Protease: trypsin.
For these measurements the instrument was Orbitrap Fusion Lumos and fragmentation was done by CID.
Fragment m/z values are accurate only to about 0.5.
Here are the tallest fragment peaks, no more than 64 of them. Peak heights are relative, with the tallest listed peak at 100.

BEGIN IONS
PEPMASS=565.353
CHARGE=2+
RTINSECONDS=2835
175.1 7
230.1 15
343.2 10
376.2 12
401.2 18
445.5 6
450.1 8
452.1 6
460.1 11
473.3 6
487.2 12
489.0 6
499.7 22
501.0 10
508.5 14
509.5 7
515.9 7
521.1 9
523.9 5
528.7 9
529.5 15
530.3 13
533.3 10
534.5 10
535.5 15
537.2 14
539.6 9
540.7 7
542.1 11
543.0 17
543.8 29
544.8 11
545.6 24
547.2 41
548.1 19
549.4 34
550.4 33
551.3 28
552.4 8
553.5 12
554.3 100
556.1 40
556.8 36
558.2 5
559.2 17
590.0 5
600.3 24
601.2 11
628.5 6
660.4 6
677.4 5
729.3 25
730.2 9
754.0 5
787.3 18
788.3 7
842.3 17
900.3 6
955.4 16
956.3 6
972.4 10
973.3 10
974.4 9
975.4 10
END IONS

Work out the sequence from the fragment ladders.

The precursor at m/z 565.353 with charge 2+ has a neutral mass of 1128.691 Da.

Take water plus a proton (19.018) as the start and read the y series from the C-terminus:
y1 175.1: +156.1 = R
y3 401.2: +226.1 = maybe E + P, or L/I + L/I; order not shown
y4 530.3: +129.1 = E
y5 601.2: +70.9 = A
y6 787.3: +186.1 = W
The last y ion falls 342.4 short of MH+, which corresponds to L/I with the terminal +229.16

b ions read from the N-terminal end; the starting point is a proton (1.007):
b1 343.2: +342.2 = L/I with the terminal +229.16
b3 600.3: +257.1 = maybe A + W, or C(+57.02) + P, or E + Q, or R + T; order not shown
b4 729.3: +129.0 = E
b5 842.3: +113.0 = L/I
b6 955.4: +113.1 = L/I
Last b ion to whole peptide (MH+, less water): 156.3 = R

Match = (tmt)-LWAELLR, mass (calc.) = 1128.686 Da. The masses do not tell L from I, so that choice is not read from the ladders.

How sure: fairly high, 95%
Annotation:
ion	m/z
y1	175.1
b1	343.2
y3	401.2
y4	530.3
parent-H2O++	556.1
b3	600.3
y5	601.2
b4	729.3
b4 13C	730.2
y6	787.3
y6 13C	788.3
b5	842.3
b6	955.4
b6 13C	956.3